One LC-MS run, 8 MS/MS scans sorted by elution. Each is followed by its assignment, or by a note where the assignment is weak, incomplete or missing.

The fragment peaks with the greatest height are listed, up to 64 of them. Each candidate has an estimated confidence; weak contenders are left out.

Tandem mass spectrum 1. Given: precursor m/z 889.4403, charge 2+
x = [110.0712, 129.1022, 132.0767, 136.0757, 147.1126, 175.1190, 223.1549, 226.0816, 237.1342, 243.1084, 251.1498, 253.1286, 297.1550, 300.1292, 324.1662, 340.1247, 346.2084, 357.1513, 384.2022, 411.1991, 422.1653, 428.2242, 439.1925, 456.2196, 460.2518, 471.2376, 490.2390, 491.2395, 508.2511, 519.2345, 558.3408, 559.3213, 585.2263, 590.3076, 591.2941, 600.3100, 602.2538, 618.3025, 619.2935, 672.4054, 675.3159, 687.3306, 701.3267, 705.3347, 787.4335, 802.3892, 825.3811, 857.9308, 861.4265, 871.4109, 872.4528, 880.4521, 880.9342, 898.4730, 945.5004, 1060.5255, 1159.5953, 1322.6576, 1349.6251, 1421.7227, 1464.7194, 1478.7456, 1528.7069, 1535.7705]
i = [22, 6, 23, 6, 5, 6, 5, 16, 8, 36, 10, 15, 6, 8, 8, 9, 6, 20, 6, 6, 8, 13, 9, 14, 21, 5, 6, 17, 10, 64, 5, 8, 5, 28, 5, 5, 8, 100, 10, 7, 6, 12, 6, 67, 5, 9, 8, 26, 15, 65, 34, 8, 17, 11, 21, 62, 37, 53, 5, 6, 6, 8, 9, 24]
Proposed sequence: NQGGVYVN(+0.98)GTDLVNAQK (prob. 99%)
Annotated peaks: y1 = 147.1126 | y3 = 346.2084 | y4 = 460.2518 | y5 = 559.3213 | y6 = 672.4054 | y7 = 787.4335 | y9 = 945.5004 | y10 = 1060.5255 | y11 = 1159.5953 | y12 = 1322.6576 | y13 = 1421.7227 | y14 = 1478.7456 | y15 = 1535.7705 | b2 = 243.1084 | b3 = 300.1292 | b4 = 357.1513 | b5 = 456.2196 | y1-H2O = 129.1022 | b2-NH3 = 226.0816 | b4-NH3 = 340.1247 | b5-NH3 = 439.1925 | b6-NH3 = 602.2538 | b7-NH3 = 701.3267 | a5 = 428.2242 | Imm-Y = 136.0757

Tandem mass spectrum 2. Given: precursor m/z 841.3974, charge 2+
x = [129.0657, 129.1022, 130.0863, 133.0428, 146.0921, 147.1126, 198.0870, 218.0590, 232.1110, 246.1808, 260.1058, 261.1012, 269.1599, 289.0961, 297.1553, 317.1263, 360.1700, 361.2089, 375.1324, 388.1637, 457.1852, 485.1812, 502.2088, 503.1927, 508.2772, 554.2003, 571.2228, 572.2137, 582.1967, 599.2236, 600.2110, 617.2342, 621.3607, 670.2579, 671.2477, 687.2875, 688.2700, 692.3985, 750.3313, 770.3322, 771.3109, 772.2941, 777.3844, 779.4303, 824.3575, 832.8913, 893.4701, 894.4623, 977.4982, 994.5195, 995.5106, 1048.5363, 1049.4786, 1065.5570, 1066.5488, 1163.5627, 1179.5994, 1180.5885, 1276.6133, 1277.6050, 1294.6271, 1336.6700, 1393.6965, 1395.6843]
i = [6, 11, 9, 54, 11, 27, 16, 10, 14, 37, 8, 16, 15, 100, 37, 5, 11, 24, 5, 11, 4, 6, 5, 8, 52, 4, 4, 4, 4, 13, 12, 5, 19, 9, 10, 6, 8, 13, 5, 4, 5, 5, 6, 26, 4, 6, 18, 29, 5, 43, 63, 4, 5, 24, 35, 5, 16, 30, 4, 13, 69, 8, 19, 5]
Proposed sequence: AGC(+57.02)VN(+0.98)NATNSAIFDVK (prob. 55%); or AGC(+57.02)VNN(+0.98)ATNSAIFDVK (prob. 40%)
The site of the modification is ambiguous.
Annotated peaks for the first candidate: y1 = 147.1126 | y2 = 246.1808 | y3 = 361.2089 | y4 = 508.2772 | y5 = 621.3607 | y6 = 692.3985 | y7 = 779.4303 | y8 = 893.4701 | y9 = 994.5195 | y10 = 1065.5570 | y11 = 1179.5994 | y12 = 1294.6271 | y13 = 1393.6965 | b2 = 129.0657 | b3 = 289.0961 | b4 = 388.1637 | b5 = 503.1927 | b6 = 617.2342 | b7 = 688.2700 | y1-H2O = 129.1022 | y1-NH3 = 130.0863 | y9-NH3 = 977.4982 | y10-NH3 = 1048.5363 | y12-H2O = 1276.6133 | y12-NH3 = 1277.6050 | b5-H2O = 485.1812 | b6-H2O = 599.2236 | b6-NH3 = 600.2110 | b7-H2O = 670.2579 | b7-NH3 = 671.2477 | b8-H2O = 771.3109 | b8-NH3 = 772.2941 | a3 = 261.1012 | a4 = 360.1700 | int(GC(+57.02)) = 218.0590 | int(C(+57.02)V-CO) = 232.1110 | int(C(+57.02)V) = 260.1058 | int(GC(+57.02)V) = 317.1263 | int(C(+57.02)VN(+0.98)) = 375.1324 | Imm-C(cam) = 133.0428

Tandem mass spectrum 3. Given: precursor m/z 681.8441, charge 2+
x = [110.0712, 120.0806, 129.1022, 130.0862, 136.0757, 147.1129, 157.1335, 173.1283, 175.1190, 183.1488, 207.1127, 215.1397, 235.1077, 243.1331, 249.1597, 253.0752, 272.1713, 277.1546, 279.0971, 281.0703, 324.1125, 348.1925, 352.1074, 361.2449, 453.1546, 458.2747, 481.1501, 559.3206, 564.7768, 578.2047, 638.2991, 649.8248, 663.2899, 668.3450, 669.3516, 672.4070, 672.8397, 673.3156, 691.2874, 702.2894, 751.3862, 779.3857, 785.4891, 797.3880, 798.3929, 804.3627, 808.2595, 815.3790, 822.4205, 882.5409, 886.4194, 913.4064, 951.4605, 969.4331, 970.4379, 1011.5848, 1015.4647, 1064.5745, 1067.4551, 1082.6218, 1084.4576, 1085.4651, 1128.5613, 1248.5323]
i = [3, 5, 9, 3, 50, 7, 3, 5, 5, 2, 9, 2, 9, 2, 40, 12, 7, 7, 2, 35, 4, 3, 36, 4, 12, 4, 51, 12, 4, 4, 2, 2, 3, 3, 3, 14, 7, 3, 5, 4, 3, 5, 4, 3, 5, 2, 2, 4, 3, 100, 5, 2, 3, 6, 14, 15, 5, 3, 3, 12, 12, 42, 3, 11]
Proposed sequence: C(+39.99)HAEPILTSVPR (prob. 75%); or something else (prob. 25%)
Annotated peaks: y1 = 175.1190 | y2 = 272.1713 | y4 = 458.2747 | y5 = 559.3206 | y6 = 672.4070 | y7 = 785.4891 | y8 = 882.5409 | y9 = 1011.5848 | y10 = 1082.6218 | b2 = 281.0703 | b3 = 352.1074 | b4 = 481.1501 | b5 = 578.2047 | b6 = 691.2874 | a2 = 253.0752 | a3 = 324.1125 | a4 = 453.1546 | a6 = 663.2899 | parent-H2O++ = 672.8397 | int(LT) = 215.1397 | Imm-H = 110.0712

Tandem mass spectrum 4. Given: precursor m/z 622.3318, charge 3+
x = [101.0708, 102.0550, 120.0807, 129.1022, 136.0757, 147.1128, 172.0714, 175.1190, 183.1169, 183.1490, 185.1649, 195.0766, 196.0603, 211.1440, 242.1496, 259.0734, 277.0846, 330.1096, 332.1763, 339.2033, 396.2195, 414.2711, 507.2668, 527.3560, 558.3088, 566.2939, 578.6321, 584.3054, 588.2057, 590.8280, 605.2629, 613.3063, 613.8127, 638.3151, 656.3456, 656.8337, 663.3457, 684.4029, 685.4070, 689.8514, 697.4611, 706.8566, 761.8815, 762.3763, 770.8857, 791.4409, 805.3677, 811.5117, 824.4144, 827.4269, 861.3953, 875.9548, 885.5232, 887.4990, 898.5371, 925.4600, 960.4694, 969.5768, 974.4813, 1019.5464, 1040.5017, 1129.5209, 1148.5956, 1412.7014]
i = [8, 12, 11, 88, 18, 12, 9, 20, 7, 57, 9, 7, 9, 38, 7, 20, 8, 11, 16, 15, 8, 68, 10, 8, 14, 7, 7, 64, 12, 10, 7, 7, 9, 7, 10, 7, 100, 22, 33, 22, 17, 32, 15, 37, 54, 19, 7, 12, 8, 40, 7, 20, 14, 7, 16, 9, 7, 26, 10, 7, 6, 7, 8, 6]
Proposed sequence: LPIQTYEEVKPYVER with an M+1 precursor (prob. 99%)
Annotated peaks: y1 = 175.1190 | y4 = 566.2939 | y5 = 663.3457 | y5++ = 332.1763 | y6 = 791.4409 | y6++ = 396.2195 | y8 = 1019.5464 | y9 = 1148.5956 | y11 = 1412.7014 | y11++ = 706.8566 | y12++ = 770.8857 | y13++ = 827.4269 | y14++ = 875.9548 | y14+++ = 584.3054 | b2 = 211.1440 | b8 = 974.4813 | y12-H2O++ = 761.8815 | y12-NH3++ = 762.3763 | a2 = 183.1490 | int(IQ) = 242.1496 | int(PIQ) = 339.2033 | Imm-Q = 101.0708 | Imm-E = 102.0550 | Imm-Y = 136.0757

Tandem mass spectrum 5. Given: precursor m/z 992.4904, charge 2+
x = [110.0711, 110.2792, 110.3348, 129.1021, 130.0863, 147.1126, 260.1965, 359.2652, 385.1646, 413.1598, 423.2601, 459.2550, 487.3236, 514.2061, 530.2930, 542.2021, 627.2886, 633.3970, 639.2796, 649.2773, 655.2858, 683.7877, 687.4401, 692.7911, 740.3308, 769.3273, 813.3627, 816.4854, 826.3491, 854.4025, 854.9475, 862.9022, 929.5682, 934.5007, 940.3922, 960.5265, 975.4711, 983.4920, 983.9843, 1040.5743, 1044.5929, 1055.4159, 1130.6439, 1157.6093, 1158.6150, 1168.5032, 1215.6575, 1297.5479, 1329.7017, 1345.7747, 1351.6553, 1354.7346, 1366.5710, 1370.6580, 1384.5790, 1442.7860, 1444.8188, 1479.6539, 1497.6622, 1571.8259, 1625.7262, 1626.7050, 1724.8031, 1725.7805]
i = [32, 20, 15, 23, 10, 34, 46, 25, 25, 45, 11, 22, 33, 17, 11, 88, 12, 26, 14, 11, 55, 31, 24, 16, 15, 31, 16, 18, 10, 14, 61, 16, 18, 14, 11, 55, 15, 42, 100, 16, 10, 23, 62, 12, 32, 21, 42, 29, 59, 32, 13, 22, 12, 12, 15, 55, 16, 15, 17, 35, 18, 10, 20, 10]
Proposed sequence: SGMHELNGNDIESIQVLK (prob. 60%); or AGM(+15.99)HELNGNDIESIQVLK (prob. 30%)
Annotated peaks for the first candidate: y1 = 147.1126 | y2 = 260.1965 | y3 = 359.2652 | y4 = 487.3236 | y6 = 687.4401 | y7 = 816.4854 | y8 = 929.5682 | y9 = 1044.5929 | y11 = 1215.6575 | y12 = 1329.7017 | y13 = 1442.7860 | y14 = 1571.8259 | y15++ = 854.9475 | b4 = 413.1598 | b5 = 542.2021 | b6 = 655.2858 | b7 = 769.3273 | b8 = 826.3491 | b9 = 940.3922 | b10 = 1055.4159 | b11 = 1168.5032 | b12 = 1297.5479 | b12++ = 649.2773 | b13 = 1384.5790 | b13++ = 692.7911 | b14 = 1497.6622 | b15 = 1625.7262 | b15++ = 813.3627 | b16 = 1724.8031 | b16++ = 862.9022 | y1-H2O = 129.1021 | y1-NH3 = 130.0863 | b13-H2O = 1366.5710 | b13-H2O++ = 683.7877 | b14-H2O = 1479.6539 | b14-H2O++ = 740.3308 | a4 = 385.1646 | a5 = 514.2061 | a6 = 627.2886 | parent-H2O++ = 983.4920 | parent-NH3++ = 983.9843 | Imm-H = 110.0711

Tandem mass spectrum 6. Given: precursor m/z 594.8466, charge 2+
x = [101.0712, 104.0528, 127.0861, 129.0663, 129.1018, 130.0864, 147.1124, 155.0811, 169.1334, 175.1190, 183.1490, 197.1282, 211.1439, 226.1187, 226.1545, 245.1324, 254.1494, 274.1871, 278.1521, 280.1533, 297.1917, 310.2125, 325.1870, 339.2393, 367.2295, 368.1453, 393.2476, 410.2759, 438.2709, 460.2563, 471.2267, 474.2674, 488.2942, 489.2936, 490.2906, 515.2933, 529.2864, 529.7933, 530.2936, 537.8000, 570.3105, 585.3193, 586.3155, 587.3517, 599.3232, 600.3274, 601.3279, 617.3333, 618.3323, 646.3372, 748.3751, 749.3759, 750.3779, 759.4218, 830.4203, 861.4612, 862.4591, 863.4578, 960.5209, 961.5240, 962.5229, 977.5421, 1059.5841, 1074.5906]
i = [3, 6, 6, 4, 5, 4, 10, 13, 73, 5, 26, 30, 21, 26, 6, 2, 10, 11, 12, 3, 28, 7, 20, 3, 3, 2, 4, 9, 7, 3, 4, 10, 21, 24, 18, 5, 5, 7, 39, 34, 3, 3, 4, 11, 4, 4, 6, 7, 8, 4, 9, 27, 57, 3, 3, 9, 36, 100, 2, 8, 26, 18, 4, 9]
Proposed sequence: IPLNYIAEVR with an M+1 precursor (prob. 98%)
Annotated peaks: y1 = 175.1190 | y2 = 274.1871 | y4 = 474.2674 | y5 = 587.3517 | y8 = 977.5421 | y9 = 1074.5906 | y9++ = 537.8000 | b2 = 211.1439 | b4 = 438.2709 | b5 = 601.3279 | y8-NH3 = 960.5209 | y9-NH3++ = 529.2864 | a2 = 183.1490 | a4 = 410.2759 | y9-NH3++ isotope = 529.7933 | y8-NH3 isotope = 961.5240

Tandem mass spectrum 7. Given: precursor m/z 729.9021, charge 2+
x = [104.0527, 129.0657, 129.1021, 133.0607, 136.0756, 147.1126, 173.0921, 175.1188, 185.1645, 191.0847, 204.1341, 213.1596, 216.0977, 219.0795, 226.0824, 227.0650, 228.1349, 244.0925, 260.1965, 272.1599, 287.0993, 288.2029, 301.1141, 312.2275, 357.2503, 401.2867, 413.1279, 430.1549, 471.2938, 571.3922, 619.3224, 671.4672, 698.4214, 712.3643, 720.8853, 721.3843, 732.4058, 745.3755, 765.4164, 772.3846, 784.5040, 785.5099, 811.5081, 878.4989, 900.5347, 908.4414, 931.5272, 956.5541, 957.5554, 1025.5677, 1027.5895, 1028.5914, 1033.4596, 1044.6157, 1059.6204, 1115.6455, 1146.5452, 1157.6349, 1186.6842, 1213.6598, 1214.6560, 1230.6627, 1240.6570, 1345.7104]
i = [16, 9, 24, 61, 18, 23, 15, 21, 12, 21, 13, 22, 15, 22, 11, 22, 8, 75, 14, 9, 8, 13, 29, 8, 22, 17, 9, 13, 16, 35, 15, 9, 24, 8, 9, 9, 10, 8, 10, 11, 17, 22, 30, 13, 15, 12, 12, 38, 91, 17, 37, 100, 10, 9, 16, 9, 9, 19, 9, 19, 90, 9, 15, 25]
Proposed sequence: IN(+0.98)GNTFININPIK (prob. 55%); or INGN(+0.98)TFININPIK (prob. 40%)
The site of the modification is ambiguous.
Annotated peaks for the first candidate: y1 = 147.1126 | y2 = 260.1965 | y3 = 357.2503 | y4 = 471.2938 | y6 = 698.4214 | y7 = 811.5081 | y9 = 1059.6204 | y12 = 1345.7104 | y1-H2O = 129.1021 | y11-NH3 = 1213.6598 | parent-NH3++ = 721.3843

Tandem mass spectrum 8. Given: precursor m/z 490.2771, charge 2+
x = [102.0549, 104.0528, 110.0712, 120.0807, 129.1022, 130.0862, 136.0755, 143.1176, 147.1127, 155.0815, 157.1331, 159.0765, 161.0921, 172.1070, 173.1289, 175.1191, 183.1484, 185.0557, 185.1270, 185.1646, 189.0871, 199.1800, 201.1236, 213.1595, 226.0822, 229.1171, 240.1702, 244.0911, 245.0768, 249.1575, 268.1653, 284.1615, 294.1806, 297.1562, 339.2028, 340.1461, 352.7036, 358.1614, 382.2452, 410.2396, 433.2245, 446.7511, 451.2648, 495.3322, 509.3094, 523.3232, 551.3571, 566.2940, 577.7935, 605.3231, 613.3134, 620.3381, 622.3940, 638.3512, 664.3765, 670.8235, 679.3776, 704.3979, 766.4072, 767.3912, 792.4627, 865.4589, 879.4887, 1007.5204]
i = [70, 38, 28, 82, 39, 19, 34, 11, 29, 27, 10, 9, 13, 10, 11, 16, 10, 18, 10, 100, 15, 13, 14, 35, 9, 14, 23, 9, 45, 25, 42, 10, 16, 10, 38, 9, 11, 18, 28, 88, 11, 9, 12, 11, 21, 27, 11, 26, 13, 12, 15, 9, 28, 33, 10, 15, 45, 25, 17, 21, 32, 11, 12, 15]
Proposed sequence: VLPGIAAIN(-17.03)E (prob. 60%); or DEILKSFK (prob. 10%); or something else (prob. 30%)
The evidence is split between these peptides.
Annotated peaks for the first candidate: y2 = 245.0768 | y3 = 358.1614 | y6 = 613.3134 | y8 = 767.3912 | b2 = 213.1595 | b6 = 551.3571 | b7 = 622.3940 | y3-H2O = 340.1461 | a2 = 185.1646 | Imm-E = 102.0549

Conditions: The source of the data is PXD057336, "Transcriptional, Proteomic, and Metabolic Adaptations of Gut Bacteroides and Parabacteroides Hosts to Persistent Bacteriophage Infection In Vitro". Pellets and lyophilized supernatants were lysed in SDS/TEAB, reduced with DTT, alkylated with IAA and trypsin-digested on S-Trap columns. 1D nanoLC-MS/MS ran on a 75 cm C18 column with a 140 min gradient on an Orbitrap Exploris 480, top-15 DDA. Protein cleavage by trypsin. Fragmentation by HCD; spectra measured on Orbitrap Exploris 480.